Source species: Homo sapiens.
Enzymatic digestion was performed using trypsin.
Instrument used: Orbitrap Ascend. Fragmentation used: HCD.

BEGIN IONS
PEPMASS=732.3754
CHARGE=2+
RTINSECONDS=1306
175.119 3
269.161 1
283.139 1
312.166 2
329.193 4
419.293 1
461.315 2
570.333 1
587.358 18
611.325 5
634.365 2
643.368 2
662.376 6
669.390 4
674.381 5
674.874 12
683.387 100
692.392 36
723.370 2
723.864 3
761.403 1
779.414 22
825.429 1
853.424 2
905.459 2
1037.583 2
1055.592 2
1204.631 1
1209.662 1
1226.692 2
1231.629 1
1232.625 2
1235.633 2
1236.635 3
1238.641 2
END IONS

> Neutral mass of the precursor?
A neutral mass of 1462.736 Da follows from (m/z − 1.00728) × 2.

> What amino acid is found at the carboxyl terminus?
Arginine (R)

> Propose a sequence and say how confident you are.
1) (tmtpro)-RGS(ph)PAPANPGR 0.99

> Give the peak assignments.
- y1, 175.119
- y3, 329.193
- y6, 611.325
- y8, 779.414
- b1, 461.315
- b5, 853.424
- y3-NH3, 312.166
- y10-H3PO4, 905.459
- b3-H3PO4, 587.358
- b8-H3PO4, 1037.583
- a5, 825.429
- precursor-H3PO4++, 683.387
- precursor-H2O++, 723.370
- precursor-NH3++, 723.864
- internal PAN, 283.139